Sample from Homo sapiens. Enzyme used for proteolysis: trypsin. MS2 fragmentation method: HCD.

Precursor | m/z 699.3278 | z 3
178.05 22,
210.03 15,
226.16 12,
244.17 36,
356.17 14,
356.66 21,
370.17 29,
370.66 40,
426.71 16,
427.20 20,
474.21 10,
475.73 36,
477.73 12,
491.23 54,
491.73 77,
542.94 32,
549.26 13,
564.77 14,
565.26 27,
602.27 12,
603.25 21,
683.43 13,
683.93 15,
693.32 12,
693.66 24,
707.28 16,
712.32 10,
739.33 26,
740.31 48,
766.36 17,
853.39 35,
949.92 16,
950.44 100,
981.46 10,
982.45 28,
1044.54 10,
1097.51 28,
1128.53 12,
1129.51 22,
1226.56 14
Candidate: QPGHAEHLEFPSC(+57.02)SFQPK [0.90]
Chemical formula: C93H134N26O28S | Backbone bonds with an ion: 7 of 17 | Protein: Homeobox protein Hox-B9 (HOXB9, P17482) | Protein positions: 38-55 | Species: Homo sapiens | Precursor neutral mass: 2094.962 Da | Order taken from the database: Q1-A5, E6-L8, C13-Q16, P17-K18
Ion assignments: 244.17 [y2+], 766.36 [y6+], 853.39 [y7+], 427.20 [y7++], 950.44 [y8+], 475.73 [y8++], 1097.51 [y9+], 549.26 [y9++], 1226.56 [y10+], 491.23 [b5+], 226.16 [y2-H2O+], 474.21 [b5-NH3+], 602.27 [b6-H2O+], 603.25 [b6-NH3+], 739.33 [b7-H2O+], 740.31 [b7-NH3+], 370.17 [b7-H2O++], 370.66 [b7-NH3++], 426.71 [b8-H2O++], 981.46 [b9-H2O+], 982.45 [b9-NH3+], 491.73 [b9-NH3++], 1128.53 [b10-H2O+], 1129.51 [b10-NH3+], 564.77 [b10-H2O++], 565.26 [b10-NH3++], 693.32 [precursor-H2O+++], 693.66 [precursor-NH3+++]